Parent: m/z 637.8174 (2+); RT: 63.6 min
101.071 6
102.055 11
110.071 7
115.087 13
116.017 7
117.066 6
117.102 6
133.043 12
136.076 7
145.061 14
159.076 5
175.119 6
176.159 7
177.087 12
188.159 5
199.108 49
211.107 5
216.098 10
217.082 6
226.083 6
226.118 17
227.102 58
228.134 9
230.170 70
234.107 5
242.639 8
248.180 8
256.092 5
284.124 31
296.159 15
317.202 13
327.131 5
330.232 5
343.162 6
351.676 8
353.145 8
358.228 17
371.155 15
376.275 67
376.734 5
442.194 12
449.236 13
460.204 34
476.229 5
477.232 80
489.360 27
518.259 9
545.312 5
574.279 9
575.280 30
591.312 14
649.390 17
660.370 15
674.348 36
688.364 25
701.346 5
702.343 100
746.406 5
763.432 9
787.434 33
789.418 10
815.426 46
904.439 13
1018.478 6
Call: [+229.1629]-SC[+57.0215]PQLPEGSA (prob. 99%)
Molecular formula: C50[13C]4H88N13[15N]O19S | Precursor mass error: +2.1 ppm | Share of listed intensity explained: 49% | Bond coverage: 7 of 9 | Protein match: WAP domain-containing protein (F6VSH5) | Location: 19-28 | Measured neutral mass: 1273.620 Da | Cleavage: one end was not made by the enzyme
Labelled peaks: 177.087 y2; 234.107 y3; 460.204 y5; 701.346 y7; 317.202 b1; 477.232 b2; 574.279 b3; 702.343 b4; 815.426 b5; 159.076 y2-H2O; 216.098 y3-H2O; 442.194 y5-H2O; 449.236 a2; 674.348 a4; 787.434 a5; 284.124 int PEG; 371.155 int PEGS; 101.071 imm. Q; 102.055 imm. E; 133.043 imm. C(cam); 230.170 intact tag

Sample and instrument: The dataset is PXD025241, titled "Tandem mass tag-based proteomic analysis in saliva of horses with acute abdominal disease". The sample comes from Equus caballus. Experimental condition: material: saliva; mixed conditions: acute abdominal disease and healthy horses with pooled internal standard. enzyme=trypsin. The mass spectrometer was Q Exactive Plus.